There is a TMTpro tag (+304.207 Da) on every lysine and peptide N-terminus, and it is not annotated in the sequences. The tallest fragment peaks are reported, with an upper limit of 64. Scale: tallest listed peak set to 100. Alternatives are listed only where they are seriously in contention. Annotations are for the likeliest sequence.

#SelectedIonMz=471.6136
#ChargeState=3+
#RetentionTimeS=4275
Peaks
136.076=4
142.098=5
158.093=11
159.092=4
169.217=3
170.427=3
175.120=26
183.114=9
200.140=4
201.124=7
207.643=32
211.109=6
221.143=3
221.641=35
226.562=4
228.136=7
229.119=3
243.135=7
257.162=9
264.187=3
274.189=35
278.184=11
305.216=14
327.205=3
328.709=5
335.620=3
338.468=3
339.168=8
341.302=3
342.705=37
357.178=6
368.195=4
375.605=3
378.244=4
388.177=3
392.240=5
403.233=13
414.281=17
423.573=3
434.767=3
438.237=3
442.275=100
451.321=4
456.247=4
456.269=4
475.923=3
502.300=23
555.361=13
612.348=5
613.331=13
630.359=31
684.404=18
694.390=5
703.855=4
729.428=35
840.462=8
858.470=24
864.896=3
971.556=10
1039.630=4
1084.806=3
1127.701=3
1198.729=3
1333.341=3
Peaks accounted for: 175.120 is y(1) +R, 274.189 is y(2) +V, 403.233 is y(3) +E, 502.300 is y(4) +V, 630.359 is y(5) +Q, 729.428 is y(6) +V, 858.470 is y(7) +E, 971.556 is y(8) +L, 442.275 is b(1) +H, 221.641 is b(1)^2, 555.361 is b(2) +L, 278.184 is b(2)^2, 684.404 is b(3) +E, 342.705 is b(3)^2, 392.240 is b(4)^2 +V, 456.269 is b(5)^2 +Q, 158.093 is y(1)-NH3, 257.162 is y(2)-NH3, 612.348 is y(5)-H2O, 613.331 is y(5)-NH3, 840.462 is y(7)-H2O, 414.281 is a(1), 200.140 is int. VQ-CO, 201.124 is int. EV-CO, 211.109 is int. EV-H2O, 228.136 is int. VQ, 229.119 is int. EV, 243.135 is int. LE, 327.205 is int. VQV, 339.168 is int. EVQ-H2O, 357.178 is int. EVQ, 456.247 is int. EVQV, 305.216 is intact tag
ID: HLEVQVEVR
Confidence: firm, 99%
Other possibilities: nothing close
Modifications: only the fixed ones
Precursor error: +5.8 ppm
Explained intensity: 80%
Backbone bonds with an ion: 8 of 8
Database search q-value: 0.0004
From protein: Band 4.1-like protein 2 (Epb41l2, O70318)
Species: Mus musculus
Neutral mass: 1411.819 Da

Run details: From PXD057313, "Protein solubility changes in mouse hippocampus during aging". The sample material stems from Mus musculus. The study examines how protein solubility changes in the mouse hippocampus during aging, profiling soluble and insoluble protein fractions. Samples from different ages and fractions were labelled with 18-plex TMT, pooled, and fractionated by basic pH reverse phase chromatography, so each run holds all conditions. The protein sample was treated with trypsin for digestion. Acquisition: HCD on Orbitrap Exploris 480.